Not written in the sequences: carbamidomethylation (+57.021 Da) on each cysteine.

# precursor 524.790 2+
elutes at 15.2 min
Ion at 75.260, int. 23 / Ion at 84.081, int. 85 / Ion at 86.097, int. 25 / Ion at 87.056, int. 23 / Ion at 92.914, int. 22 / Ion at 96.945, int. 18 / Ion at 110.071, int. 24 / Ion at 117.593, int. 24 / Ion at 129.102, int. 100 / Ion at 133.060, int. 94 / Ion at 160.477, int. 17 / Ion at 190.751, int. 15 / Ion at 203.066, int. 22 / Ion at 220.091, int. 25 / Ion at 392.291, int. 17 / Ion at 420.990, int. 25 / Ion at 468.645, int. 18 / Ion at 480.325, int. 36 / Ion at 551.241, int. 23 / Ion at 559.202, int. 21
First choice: KIKQPFSSN (good)
Modified residues: none; Monoisotopic mass: 1047.5713 Da; Intensity explained: 51%; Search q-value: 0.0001; From protein: Iron-sulfur cluster carrier protein (mrp, A0A0K2GD16); Location: 282-290; Species: Nitrospira moscoviensis; Stretches of unproven order: K1-Q4, P5-S7
Ions assigned: y1 = 133.060, imm. K-NH3 = 84.081, b4-H2O = 480.325, imm. L/I = 86.097, y2 = 220.091, y5 = 551.241, imm. N = 87.056, y2-NH3 = 203.066

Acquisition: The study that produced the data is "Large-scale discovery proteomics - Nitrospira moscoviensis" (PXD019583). The analysed material came from Nitrospira moscoviensis. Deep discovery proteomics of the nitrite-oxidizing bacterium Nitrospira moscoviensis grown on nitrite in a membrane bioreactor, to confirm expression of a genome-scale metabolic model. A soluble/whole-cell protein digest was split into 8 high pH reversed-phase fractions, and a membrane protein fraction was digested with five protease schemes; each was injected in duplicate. For digestion, trypsin was used. Source instrument: Q Exactive.